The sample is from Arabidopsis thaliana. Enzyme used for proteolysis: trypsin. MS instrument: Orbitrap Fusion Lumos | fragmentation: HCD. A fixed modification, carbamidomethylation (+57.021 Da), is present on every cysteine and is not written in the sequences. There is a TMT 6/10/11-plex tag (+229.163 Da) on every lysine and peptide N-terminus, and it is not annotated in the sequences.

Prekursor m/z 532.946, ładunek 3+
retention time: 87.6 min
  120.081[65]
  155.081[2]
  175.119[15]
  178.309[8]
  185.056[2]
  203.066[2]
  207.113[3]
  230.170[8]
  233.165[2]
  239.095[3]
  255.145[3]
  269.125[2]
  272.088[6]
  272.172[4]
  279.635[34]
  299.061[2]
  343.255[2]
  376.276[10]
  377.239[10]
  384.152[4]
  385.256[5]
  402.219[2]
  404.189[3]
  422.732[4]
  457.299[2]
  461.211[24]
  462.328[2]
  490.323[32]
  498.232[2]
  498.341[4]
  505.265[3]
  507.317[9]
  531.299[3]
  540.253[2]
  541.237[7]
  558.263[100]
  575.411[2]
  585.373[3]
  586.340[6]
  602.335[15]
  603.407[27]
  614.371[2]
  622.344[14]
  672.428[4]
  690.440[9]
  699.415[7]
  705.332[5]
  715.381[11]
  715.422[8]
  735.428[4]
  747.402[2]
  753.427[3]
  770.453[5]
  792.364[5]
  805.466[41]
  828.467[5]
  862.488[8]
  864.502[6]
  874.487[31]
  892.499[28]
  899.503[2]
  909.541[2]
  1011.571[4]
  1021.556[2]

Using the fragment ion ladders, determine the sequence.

Neutral mass 1595.816 Da (precursor m/z 532.946, 3+).

Series: y; read from: C-terminus; start: water plus a proton (19.018):
y1 175.119: +156.101 = R
y3 404.189: +229.070 = maybe D + N; order not shown
y4 461.211: +57.022 = G
y5 558.263: +97.052 = P
y6 705.332: +147.069 = F
y7 792.364: +87.032 = S
Delta mass, final y ion to intact peptide (MH+): 804.46 = unidentified residues

b ladder as read from the N-terminus, with a proton (1.007) as the base:
b1 377.239: +376.232 = F with the terminal +229.16
b2 490.323: +113.084 = L/I
b3 603.407: +113.084 = L/I
b4 690.440: +87.033 = S
b5 805.466: +115.026 = D
b6 892.499: +87.033 = S

Sequence with mass gaps: FLLSDSFPG[gap 229.070]R. L stands for leucine or isoleucine, which have the same mass.

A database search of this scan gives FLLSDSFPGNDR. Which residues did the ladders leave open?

ND accounts for the 229.070 gap (calc. 229.070).
The whole peptide comes to 1595.815 Da, against 1595.816 measured.

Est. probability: 0.99
Fragment assignments:
120.081 immonium F
155.081 int. PG
175.119 y1
185.056 int. SD-H2O
203.066 int. SD
230.170 cleaved tag
269.125 int. PGN
279.635 y5++
377.239 b1
384.152 int. PGND
404.189 y3
461.211 y4
462.328 a2
490.323 b2
540.253 y5-H2O
541.237 y5-NH3
558.263 y5
575.411 a3
603.407 b3
672.428 b4-H2O
690.440 b4
705.332 y6
792.364 y7
805.466 b5
864.502 a6
874.487 b6-H2O
892.499 b6
1021.556 b7-H2O